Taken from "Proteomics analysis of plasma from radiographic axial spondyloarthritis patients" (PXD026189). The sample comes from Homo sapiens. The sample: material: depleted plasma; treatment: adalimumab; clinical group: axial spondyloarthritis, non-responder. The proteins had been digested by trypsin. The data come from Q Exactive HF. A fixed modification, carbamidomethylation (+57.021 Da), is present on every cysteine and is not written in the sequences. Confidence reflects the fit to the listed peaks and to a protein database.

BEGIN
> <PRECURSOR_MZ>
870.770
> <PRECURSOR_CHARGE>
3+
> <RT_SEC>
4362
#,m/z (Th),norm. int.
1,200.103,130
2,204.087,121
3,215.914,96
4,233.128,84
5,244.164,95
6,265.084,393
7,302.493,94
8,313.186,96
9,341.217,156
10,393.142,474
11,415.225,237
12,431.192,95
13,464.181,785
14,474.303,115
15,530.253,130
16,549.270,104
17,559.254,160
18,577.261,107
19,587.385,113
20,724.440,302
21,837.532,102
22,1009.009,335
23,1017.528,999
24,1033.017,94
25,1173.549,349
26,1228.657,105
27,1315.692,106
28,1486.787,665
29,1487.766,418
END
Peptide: TM(+31.99)QALPYSTVGNSNNYLHLSVLR, probability 90%
Formula: C113H180N32O37S | Calculated monoisotopic mass: 2609.2908 Da | Matched intensity: 72% | Bond coverage: 11 of 22 | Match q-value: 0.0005 | Measured neutral mass: 2609.288 Da | Order taken from the database: T1-M2, P6-V10, G11-N12, N14-Y16, S20-R23
Fragment assignments: 200.103 -> internal QA, 265.084 -> b_2, 313.186 -> internal QAL, 393.142 -> b_3, 464.181 -> b_4, 474.303 -> y_4, 549.270 -> a_5, 559.254 -> b_5-H2O, 577.261 -> b_5, 587.385 -> y_5, 724.440 -> y_6, 837.532 -> y_7, 1009.009 -> y_18-NH3 2+, 1017.528 -> y_18 2+, 1228.657 -> y_10, 1315.692 -> y_11, 1486.787 -> y_13